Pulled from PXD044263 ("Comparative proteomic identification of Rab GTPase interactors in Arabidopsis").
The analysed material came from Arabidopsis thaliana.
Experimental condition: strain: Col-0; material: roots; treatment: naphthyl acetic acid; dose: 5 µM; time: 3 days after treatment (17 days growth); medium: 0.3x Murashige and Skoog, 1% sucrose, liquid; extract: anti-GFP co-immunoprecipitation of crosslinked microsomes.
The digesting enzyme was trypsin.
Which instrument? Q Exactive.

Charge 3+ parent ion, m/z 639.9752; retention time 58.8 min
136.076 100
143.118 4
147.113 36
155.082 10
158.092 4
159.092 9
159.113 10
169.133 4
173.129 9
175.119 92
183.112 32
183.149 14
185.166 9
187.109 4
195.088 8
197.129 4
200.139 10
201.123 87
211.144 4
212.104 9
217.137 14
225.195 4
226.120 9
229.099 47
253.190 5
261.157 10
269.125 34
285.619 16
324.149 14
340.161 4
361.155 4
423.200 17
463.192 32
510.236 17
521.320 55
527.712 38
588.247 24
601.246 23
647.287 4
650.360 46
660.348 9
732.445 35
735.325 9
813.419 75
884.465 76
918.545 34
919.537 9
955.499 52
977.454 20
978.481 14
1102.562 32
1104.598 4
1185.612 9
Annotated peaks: {"y1": 175.119, "y4": 521.320, "y5": 650.360, "y6": 813.419, "y7": 884.465, "y8": 955.499, "y9": 1102.562, "y1-NH3": 158.092, "y10-CH4SO": 1185.612, "a2": 201.123, "internal PG": 155.082, "internal VP-CO": 169.133, "internal VP": 197.129, "internal PGN": 269.125, "internal PGNA": 340.161, "internal PGNATM[Oxidation]": 588.247, "Imm-Y": 136.076}
Call: EVPGNATM[Oxidation]FAAYEAFKR
Posterior probability: 90%
Competing matches: HGVSEHYDEFPLVFNK (5%)
Modified residues: oxidation on M8; Theoretical neutral mass: 1916.9091 Da; Precursor error: -2.8 ppm; Intensity explained: 57%